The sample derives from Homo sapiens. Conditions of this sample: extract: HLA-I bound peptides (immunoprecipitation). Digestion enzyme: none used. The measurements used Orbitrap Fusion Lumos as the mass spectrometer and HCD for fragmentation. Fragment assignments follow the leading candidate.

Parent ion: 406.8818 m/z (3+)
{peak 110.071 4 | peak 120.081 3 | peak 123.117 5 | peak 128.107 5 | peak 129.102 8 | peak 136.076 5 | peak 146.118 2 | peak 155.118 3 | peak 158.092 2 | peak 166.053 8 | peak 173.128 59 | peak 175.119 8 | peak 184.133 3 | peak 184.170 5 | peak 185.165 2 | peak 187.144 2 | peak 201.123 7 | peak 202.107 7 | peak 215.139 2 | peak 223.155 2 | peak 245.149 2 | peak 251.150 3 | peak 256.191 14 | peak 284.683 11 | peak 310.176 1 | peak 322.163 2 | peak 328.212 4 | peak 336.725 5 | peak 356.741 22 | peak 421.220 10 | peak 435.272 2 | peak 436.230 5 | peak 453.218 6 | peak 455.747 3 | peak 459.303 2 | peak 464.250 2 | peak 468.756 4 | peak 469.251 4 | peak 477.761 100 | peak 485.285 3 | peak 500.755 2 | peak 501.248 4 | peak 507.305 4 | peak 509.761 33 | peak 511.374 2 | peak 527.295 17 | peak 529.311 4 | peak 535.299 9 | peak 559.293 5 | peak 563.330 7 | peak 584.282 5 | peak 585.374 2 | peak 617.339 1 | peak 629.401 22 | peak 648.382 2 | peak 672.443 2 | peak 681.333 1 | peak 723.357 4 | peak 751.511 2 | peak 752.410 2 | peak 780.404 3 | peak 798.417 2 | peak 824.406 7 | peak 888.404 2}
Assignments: 175.119 is y1+ | 501.248 is y3+ | 453.218 is y6++ | 509.761 is y7++ | 559.293 is y8++ | 201.123 is b2+ | 158.092 is y1-NH3+ | 584.282 is y4-CH4SO+ | 888.404 is y6-NH3+ | 421.220 is y6-CH4SO++ | 477.761 is y7-CH4SO++ | 500.755 is y7-H2O++ | 527.295 is y8-CH4SO++ | 173.128 is a2+ | 136.076 is imm. Y
Proposed peptide: TVLTRM[+15.9949]YYR
Certainty: 99%
Theoretical neutral mass: 1217.6227 Da
Backbone bonds with an ion: 5 of 8
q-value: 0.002
From protein: Organic solute transporter subunit alpha (SLC51A, Q86UW1)
Protein positions: 310-318